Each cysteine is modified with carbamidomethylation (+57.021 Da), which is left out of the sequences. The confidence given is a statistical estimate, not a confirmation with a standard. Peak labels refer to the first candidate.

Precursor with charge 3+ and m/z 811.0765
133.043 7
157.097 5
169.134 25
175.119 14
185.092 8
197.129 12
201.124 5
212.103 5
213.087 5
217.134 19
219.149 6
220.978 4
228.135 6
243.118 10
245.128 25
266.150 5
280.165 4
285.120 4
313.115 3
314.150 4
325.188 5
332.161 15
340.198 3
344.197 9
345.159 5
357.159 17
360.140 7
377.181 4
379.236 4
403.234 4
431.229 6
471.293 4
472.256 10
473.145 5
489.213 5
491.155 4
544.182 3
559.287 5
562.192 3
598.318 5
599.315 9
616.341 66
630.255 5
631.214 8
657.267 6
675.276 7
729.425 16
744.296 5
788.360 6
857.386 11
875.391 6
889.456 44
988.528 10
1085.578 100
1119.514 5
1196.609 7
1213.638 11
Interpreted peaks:
175.119 y1 +R
616.341 y6
729.425 y7 +L
889.456 y8 +C
988.528 y9 +V
1085.578 y10 +P
1213.638 y11 +Q
491.155 b5
562.192 b6 +A
675.276 b7 +L
788.360 b8 +L
875.391 b9 +S
1119.514 b11 +PF
599.315 y6-NH3
1196.609 y11-NH3
598.318 y11-H2O++
313.115 b4-H2O
473.145 b5-H2O
544.182 b6-H2O
657.267 b7-H2O
857.386 b9-H2O
157.097 internal SP-CO
169.134 internal PV-CO
185.092 internal SP
197.129 internal PV
201.124 internal LS
217.134 internal PF-CO
228.135 internal VQ
245.128 internal PF
314.150 internal SPF-H2O
325.188 internal VQP
332.161 internal SPF
344.197 internal PFV
345.159 internal CAL
357.159 internal PVC
431.229 internal SPFV
472.256 internal PFVQ
133.043 imm. C(cam)
Putative peptide: ADGSCALLSPFVQPVCLPSSAVR
Est. probability: 99%
Mods: only the fixed ones | Monoisotopic mass: 2430.2036 Da | Precursor mass error: +1.7 ppm | Matched intensity: 84% | Cleavages seen: 13 of 22 | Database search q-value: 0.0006 | Source protein: Coagulation factor XII (F12, F7DGR1) | Residues: 469-491 | Taxon: Equus caballus | Observed mass: 2430.208 Da

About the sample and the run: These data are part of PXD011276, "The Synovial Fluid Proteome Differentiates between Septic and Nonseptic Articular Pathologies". The sample comes from Equus caballus. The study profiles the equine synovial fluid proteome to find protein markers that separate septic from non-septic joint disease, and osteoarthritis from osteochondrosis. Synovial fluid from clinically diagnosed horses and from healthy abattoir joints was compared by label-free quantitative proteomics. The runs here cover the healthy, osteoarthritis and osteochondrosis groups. Experimental condition: material: synovial fluid; health: osteochondrosis; extract: ProteoMiner low-abundance protein enrichment, on-bead tryptic digest. Protein digestion was performed with trypsin. Mass spectrometer: Q Exactive.